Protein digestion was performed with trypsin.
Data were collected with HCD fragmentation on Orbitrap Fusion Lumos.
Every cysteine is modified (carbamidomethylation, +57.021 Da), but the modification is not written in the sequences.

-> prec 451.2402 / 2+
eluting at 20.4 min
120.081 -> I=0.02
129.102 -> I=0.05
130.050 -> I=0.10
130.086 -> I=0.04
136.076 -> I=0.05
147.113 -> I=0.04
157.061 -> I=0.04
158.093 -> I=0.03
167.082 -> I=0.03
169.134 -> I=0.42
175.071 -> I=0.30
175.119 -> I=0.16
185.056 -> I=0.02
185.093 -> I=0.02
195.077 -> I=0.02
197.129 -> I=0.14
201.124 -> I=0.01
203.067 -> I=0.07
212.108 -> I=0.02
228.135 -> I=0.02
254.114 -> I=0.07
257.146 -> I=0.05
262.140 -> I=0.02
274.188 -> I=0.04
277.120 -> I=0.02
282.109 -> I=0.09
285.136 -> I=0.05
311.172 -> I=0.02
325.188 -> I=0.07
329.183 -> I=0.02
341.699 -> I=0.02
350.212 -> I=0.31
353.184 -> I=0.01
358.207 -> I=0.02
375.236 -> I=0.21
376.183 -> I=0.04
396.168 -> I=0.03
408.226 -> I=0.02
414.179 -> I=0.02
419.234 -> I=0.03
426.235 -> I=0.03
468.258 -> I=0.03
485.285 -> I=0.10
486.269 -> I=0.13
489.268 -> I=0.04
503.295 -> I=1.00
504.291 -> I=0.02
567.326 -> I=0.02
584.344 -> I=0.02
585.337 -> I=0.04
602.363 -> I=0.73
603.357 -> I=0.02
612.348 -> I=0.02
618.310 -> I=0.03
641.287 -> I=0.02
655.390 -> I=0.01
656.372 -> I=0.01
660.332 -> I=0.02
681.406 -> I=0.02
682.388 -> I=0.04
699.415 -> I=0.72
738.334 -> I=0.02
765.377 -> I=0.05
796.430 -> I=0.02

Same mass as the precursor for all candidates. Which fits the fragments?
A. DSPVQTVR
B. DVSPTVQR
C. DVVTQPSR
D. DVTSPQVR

The answer is A.

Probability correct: 99%
Explained peaks: 503.295 [y4], 602.363 [y5], 699.415 [y6], 169.134 [internal PV-CO], 350.212 [y6++], 175.071 [a2], 375.236 [y3], 175.119 [y1], 197.129 [internal PV], 486.269 [y4-NH3], 485.285 [y4-H2O], 282.109 [b3-H2O], 203.067 [b2], 325.188 [internal PVQ], 274.188 [y2], 585.337 [y5-NH3], 682.388 [y6-NH3], 167.082 [internal SP-H2O], 426.235 [internal PVQT], 158.093 [y1-NH3], 358.207 [y3-NH3], 341.699 [y6-NH3++], 185.056 [b2-H2O], 311.172 [internal VQT-H2O], 185.093 [internal SP], 681.406 [y6-H2O], 228.135 [internal VQ], 329.183 [internal VQT], 201.124 [internal TV]